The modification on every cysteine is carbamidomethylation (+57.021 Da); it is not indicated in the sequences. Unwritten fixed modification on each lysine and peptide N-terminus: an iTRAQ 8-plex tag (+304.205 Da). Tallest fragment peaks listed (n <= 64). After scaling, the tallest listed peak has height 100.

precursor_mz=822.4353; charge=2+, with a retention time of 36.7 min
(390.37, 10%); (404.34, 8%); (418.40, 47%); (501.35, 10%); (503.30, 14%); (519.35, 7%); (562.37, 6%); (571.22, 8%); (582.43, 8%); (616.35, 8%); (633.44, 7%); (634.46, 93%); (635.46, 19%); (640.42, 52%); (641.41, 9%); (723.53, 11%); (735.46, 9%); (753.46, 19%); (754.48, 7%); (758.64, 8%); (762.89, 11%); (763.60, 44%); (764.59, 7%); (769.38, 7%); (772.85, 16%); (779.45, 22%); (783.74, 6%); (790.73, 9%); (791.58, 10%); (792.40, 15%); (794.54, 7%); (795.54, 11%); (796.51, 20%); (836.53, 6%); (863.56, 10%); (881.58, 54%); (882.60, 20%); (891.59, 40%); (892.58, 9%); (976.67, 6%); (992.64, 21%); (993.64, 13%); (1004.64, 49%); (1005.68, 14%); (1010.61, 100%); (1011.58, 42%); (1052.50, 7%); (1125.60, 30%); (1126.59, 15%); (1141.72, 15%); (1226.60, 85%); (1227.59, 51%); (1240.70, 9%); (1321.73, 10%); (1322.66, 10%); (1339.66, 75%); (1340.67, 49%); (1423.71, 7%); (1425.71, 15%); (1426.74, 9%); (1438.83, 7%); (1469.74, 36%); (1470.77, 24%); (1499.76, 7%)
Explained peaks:
- y9, 1010.61
- b3, 634.46
- y11, 1226.60
- y8, 881.58
- y5, 640.42
- y11 13C, 1227.59
- b7, 1004.64
- b1, 418.40
- b4, 763.60
- y9 13C, 1011.58
- b6, 891.59
- b11, 1469.74
- y10, 1125.60
- b11 13C, 1470.77
- y9-18, 992.64
- y8 13C, 882.60
- b3 13C, 635.46
- y6, 753.46
- b8, 1141.72
- y10 13C, 1126.59
- b7 13C, 1005.68
- y4, 503.30
- y9-18 13C, 993.64
- y8-18 or a6, 863.56
- b2-18, 501.35
- a1, 390.37
- a4 or y6-18, 735.46
- b9, 1240.70
- y5 13C, 641.41
- b6 13C, 892.58
- y3, 404.34
- b3-18, 616.35
- b4 13C, 764.59
- y6 13C, 754.48
- b2, 519.35
- a7, 976.67
- b8-18^2, 562.37
Proposed peptide: LTDEGAIHVNDR
Confidence in the match: confident
Monoisotopic mass: 1642.8582 Da
Explained intensity: 73%
Bond coverage: 9 of 11
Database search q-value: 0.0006
From protein: SEC24 homolog B, COPII coat complex component (Sec24b, A0ABK0LR69)
Position in protein: 1143-1154
Residues the ladder does not order: G5-A6, N10-D11

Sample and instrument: The sample material stems from Rattus rattus. The digestion used trypsin. Run on LTQ Orbitrap Velos, fragmented with CID. Fragment m/z values are accurate only to about 0.5.